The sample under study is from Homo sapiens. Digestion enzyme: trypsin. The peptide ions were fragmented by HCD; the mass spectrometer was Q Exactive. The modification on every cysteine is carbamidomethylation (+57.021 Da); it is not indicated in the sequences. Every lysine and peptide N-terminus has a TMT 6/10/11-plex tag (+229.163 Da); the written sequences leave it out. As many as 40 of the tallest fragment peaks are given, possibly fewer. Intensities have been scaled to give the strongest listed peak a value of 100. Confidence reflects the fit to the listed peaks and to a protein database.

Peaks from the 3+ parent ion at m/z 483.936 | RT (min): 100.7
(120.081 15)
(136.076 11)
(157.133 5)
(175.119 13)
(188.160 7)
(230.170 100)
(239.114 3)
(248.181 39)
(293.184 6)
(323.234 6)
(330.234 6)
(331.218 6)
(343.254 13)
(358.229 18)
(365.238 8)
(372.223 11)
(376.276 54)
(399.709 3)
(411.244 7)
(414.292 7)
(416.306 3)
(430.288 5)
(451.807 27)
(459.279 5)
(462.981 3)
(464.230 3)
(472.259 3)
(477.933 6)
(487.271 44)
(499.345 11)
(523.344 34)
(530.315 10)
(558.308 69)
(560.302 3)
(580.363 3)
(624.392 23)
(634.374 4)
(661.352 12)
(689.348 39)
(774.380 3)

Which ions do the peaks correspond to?
376.276,y1 +K
523.344,y2 +F
624.392,y3 +T
358.229,b1 +Q
487.271,b2 +E
558.308,b3 +A
689.348,b4 +M
464.230,b6++ +HT
372.223,y4-H2O++
330.234,a1
459.279,a2
530.315,a3
661.352,a4
477.933,precursor-H2O+++
239.114,int. HT
120.081,F immonium
230.170,intact tag

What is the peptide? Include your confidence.
QEAMHTFK
Chance of being right: 99%